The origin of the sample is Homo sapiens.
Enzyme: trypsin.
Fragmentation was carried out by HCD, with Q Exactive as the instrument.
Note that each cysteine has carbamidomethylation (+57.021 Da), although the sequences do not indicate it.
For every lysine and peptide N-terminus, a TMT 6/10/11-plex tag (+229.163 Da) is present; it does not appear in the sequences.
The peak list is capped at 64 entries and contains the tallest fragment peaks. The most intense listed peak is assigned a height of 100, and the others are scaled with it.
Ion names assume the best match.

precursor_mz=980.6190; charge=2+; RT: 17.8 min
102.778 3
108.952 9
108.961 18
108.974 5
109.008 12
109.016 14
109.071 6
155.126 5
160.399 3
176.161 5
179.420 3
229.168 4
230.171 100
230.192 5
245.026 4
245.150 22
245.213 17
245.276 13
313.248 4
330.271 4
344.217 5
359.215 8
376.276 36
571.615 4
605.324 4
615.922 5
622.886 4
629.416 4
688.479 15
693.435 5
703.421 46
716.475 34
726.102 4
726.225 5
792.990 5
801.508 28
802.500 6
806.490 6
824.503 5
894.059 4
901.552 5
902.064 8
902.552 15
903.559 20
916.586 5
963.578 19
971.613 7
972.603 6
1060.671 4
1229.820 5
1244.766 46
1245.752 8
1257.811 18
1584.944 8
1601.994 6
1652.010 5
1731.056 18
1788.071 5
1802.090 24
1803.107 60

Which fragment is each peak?
y1+ +K	376.276
y4+ +PTE	703.421
y5+ +K	1060.671
y7+ +PS	1244.766
y7++	622.886
y8+ +K	1601.994
y8++	801.508
b1+ +E	359.215
b2+ +K	716.475
b5+ +PSK	1257.811
b5++	629.416
b8+ +PTE	1584.944
b8++	792.990
a2+	688.479
a5+	1229.820
precursor-H2O++	971.613
intact tag	230.171

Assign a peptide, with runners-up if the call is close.
EKPSKPTEK (0.85)

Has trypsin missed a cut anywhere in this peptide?
No missed cleavages.

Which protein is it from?
Calpastatin (CAST, P20810), residues 383 to 391.

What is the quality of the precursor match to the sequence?
Calc. m/z 980.6161, error +3.0 ppm.

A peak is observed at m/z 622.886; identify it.
m/z 622.886 is due to y7++, that is, the last 7 residues (PSKPTEK), charge 2+.